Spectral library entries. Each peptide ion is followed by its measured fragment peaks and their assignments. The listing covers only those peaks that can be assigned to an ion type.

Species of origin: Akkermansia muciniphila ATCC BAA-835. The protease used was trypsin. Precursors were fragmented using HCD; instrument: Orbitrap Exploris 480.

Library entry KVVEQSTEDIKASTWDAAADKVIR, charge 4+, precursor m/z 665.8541
[101.071,93] (Q immonium)
[101.107,118] (a1+)
[159.092,320] (W immonium)
[171.149,127] (internal-VV-CO)
[175.119,222] (y1+)
[199.144,103] (internal-VV)
[201.123,146] (internal-VE-CO)
[211.143,94] (b2-NH3+)
[228.171,171] (b2+)
[229.118,120] (internal-VE)
[258.108,95] (internal-EQ)
[258.186,153] (y4++)
[288.202,95] (y2+)
[315.701,91] (y5++)
[327.239,140] (b3+)
[351.218,243] (y6++)
[357.176,86] (internal-VEQ)
[386.737,284] (y7++)
[422.256,562] (y8++)
[456.283,105] (b4+)
[479.770,124] (y9++)
[511.280,298] (y14+++)
[515.369,363] (y4+)
[548.973,558] (y15+++)
[572.810,188] (y10++)
[584.337,99] (b5+)
[587.324,86] (y16+++)
[623.335,179] (y11++)
[630.399,504] (y5+)
[661.600,666] (precursor-NH3++++)
[661.847,656] (precursor-NH3++++ M+1)
[671.377,122] (b6+)
[693.022,100] (y19+++)
[693.357,254] (y13-H2O++)
[701.430,807] (y6+)
[702.361,999] (y13++)
[708.377,78] (b13++)
[735.710,226] (y20+++)
[758.906,102] (b14++)
[759.402,107] (b14++ M+1)
[766.415,611] (y14++)
[772.465,639] (y7+)
[778.728,281] (y21+++)
[811.751,581] (y22+++)
[822.960,146] (y15++)
[823.459,162] (y15++ M+1)
[843.509,383] (y8+)
[844.770,250] (y23+++)
[880.475,161] (y16++)
[900.950,80] (b16-NH3++)
[901.454,167] (b8+)
[909.452,535] (b16++)
[935.979,73] (b17-H2O++)
[944.985,280] (b17++)
[958.533,411] (y9+)
[995.517,213] (y18++)
[999.473,76] (b9-NH3+)
[1016.491,815] (b9+)
[1039.036,377] (y19++)
[1073.524,88] (b20++)
[1094.549,139] (y20-NH3++)
[1103.070,157] (y20++)
[1129.574,373] (b10+)
[1144.625,108] (y10+)
[1167.591,154] (y21++)
[1332.705,78] (y12+)
Chance of being right: 99%

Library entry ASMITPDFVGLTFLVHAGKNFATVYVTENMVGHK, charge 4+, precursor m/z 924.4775
[104.053,852] (M immonium)
[110.071,70] (H immonium)
[120.081,61] (F immonium)
[131.081,56] (a2+)
[159.076,83] (b2+)
[185.092,55] (internal-PD-CO)
[187.144,68] (internal-IT-CO)
[213.087,296] (internal-PD)
[215.139,212] (internal-IT)
[217.137,217] (internal-MI-CO)
[219.080,63] (internal-SM)
[245.132,107] (internal-MI)
[262.121,59] (a3+)
[272.106,980] (b3-H2O+)
[284.171,72] (y2+)
[290.117,367] (b3+)
[314.133,89] (internal-TPD)
[332.163,70] (internal-SMI)
[341.193,194] (y3+)
[346.183,138] (internal-MIT)
[360.155,463] (internal-PDF)
[375.206,222] (a4+)
[403.201,258] (b4+)
[433.209,140] (internal-SMIT)
[440.263,87] (y4+)
[459.225,260] (internal-PDFV)
[461.203,148] (internal-TPDF)
[476.254,76] (a5+)
[486.239,196] (b5-H2O+)
[504.248,337] (b5+)
[516.245,92] (internal-PDFVG)
[629.331,125] (internal-PDFVGL)
[685.346,135] (y6+)
[814.387,126] (y7+)
[915.436,424] (y8+)
[947.977,59] (y17++)
[948.484,76] (y17++ M+1)
[983.499,80] (y18++)
[1014.505,316] (y9+)
[1052.032,199] (y19++)
[1064.558,444] (y29+++)
[1064.889,999] (y29+++ M+1)
[1092.566,116] (y20-H2O++)
[1098.239,276] (y30+++)
[1098.570,624] (y30+++ M+1)
[1101.569,87] (y20++)
[1158.112,75] (y21++)
[1158.604,127] (y21++ M+1)
[1177.568,472] (y10+)
[1231.640,130] (y22++)
[1273.662,50] (y23-NH3++)
[1276.635,132] (y11+)
[1282.167,205] (y23++)
[1338.712,61] (y24++)
[1339.210,119] (y24++ M+1)
[1358.717,93] (y25-NH3++)
[1367.224,374] (y25++)
[1377.686,157] (y12+)
[1416.757,104] (y26++)
[1417.257,202] (y26++ M+1)
[1448.729,67] (y13+)
Chance of being right: 99%

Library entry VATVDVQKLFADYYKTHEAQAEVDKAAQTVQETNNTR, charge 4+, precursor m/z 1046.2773
[143.118,188] (a2+)
[171.113,268] (b2+)
[175.119,122] (y1+)
[254.150,185] (b3-H2O+)
[272.160,302] (b3+)
[316.150,157] (internal-TVD)
[353.218,201] (b4-H2O+)
[468.246,174] (b5-H2O+)
[486.256,322] (b5+)
[504.250,138] (y4+)
[567.315,147] (b6-H2O+)
[585.327,139] (b6+)
[605.299,347] (y5+)
[730.879,194] (y13++)
[731.375,245] (y13++ M+1)
[734.342,364] (y6+)
[862.402,999] (y7+)
[921.988,139] (b16++)
[961.470,550] (y8+)
[965.809,165] (y25+++)
[974.496,173] (b26+++)
[974.826,469] (b26+++ M+1)
[998.185,132] (b27+++)
[1037.524,345] (y19++)
[1038.027,629] (y19++ M+1)
[1055.046,146] (b18++)
[1062.520,726] (y9+)
[1170.563,195] (y21++)
[1171.067,348] (y21++ M+1)
[1190.581,542] (y10+)
[1221.083,224] (y22++)
[1221.589,372] (y22++ M+1)
[1254.613,125] (b22++)
[1261.613,444] (y11+)
[1287.682,171] (b12+)
[1332.653,272] (y12+)
[1361.677,151] (b24++)
[1362.174,329] (b24++ M+1)
Chance of being right: 99%